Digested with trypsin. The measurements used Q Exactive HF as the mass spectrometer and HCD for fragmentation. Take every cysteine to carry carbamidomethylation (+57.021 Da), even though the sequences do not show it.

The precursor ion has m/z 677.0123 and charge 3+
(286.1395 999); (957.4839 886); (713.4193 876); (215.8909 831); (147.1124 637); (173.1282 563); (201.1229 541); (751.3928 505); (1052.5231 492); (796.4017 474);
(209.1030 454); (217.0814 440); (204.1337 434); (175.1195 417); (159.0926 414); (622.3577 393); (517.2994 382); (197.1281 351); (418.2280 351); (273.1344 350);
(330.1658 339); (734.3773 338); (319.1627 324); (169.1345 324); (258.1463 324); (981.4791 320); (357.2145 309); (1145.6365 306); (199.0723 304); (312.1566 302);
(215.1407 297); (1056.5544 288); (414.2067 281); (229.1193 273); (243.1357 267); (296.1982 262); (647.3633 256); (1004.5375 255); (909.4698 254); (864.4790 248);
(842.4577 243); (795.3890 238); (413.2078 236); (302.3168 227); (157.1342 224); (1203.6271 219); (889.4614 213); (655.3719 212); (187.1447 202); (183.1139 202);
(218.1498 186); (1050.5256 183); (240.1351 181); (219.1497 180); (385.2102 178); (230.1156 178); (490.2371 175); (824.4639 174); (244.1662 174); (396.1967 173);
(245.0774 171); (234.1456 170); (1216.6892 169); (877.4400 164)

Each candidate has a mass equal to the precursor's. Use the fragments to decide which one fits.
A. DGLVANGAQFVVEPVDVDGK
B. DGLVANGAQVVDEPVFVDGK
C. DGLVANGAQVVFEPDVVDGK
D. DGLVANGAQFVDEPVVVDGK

Select D (DGLVANGAQFVDEPVVVDGK). Matched fragment ions of the b and y series: 9 for A, 8 for B, 9 for C and 13 for D.

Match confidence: 0.99
Peaks accounted for: 147.11 y1 | 204.13 y2 | 319.16 y3 | 418.23 y4 | 517.30 y5 | 713.42 y7 | 357.21 y7(2+) | 842.46 y8 | 957.48 y9 | 1056.55 y10 | 1203.63 y11 | 286.14 b3 | 385.21 b4 | 824.46 y8-H2O | 258.15 a3 | 296.20 internal-PVV